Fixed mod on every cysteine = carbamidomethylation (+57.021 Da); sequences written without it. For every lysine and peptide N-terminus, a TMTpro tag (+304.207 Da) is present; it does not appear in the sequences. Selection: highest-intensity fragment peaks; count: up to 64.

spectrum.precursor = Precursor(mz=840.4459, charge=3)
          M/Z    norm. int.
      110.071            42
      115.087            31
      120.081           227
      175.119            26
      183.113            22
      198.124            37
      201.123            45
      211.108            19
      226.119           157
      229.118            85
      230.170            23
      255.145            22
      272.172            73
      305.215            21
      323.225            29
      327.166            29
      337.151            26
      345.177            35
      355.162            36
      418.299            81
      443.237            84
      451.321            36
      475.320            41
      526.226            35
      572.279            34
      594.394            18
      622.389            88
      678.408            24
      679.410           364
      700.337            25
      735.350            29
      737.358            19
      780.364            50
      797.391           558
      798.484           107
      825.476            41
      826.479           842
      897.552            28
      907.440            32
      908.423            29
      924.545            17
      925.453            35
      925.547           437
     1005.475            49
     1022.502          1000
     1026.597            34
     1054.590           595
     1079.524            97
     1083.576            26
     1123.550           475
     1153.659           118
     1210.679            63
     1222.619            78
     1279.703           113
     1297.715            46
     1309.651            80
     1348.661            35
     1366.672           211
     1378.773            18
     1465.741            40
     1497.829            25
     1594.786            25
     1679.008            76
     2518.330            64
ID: LGFGFVEVGSVTPQPQEGNPR [0.99]
Precursor mass error: +0.7 ppm
Cleavages seen: 19 of 20
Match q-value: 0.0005
Marked peaks: 175.119: y1 +R; 272.172: y2 +P; 443.237: y4 +GN; 572.279: y5 +E; 700.337: y6 +Q; 797.391: y7 +P; 925.453: y8 +Q; 1022.502: y9 +P; 1123.550: y10 +T; 1222.619: y11 +V; 1309.651: y12 +S; 1366.672: y13 +G; 1465.741: y14 +V; 1594.786: y15 +E; 418.299: b1 +L; 475.320: b2 +G; 622.389: b3 +F; 679.410: b4 +G; 826.479: b5 +F; 925.547: b6 +V; 1054.590: b7 +E; 1153.659: b8 +V; 1210.679: b9 +G; 1297.715: b10 +S; 1497.829: b12 +VT; 255.145: y2-17; 780.364: y7-17; 907.440: y8-18; 908.423: y8-17; 1005.475: y9-17; 1348.661: y13-18; 1279.703: b10-18; 1378.773: b11-18; 594.394: a3; 798.484: a5; 897.552: a6; 1026.597: a7; 183.113: int(VT-18); 198.124: int(PQ-28); 201.123: int(VT); 211.108: int(VE-18); 226.119: int(PQ); 229.118: int(VE); 327.166: int(TPQ); 337.151: int(PQE-18); 345.177: int(GSVT); 355.162: int(PQE); 526.226: int(PQEGN); 120.081: immonium F; 305.215: tag ion

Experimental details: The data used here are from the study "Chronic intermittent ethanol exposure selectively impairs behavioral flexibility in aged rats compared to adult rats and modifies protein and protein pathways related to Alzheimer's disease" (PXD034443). Organism of origin: Rattus norvegicus. enzyme=trypsin. Tandem mass spectra were obtained on Q Exactive HF.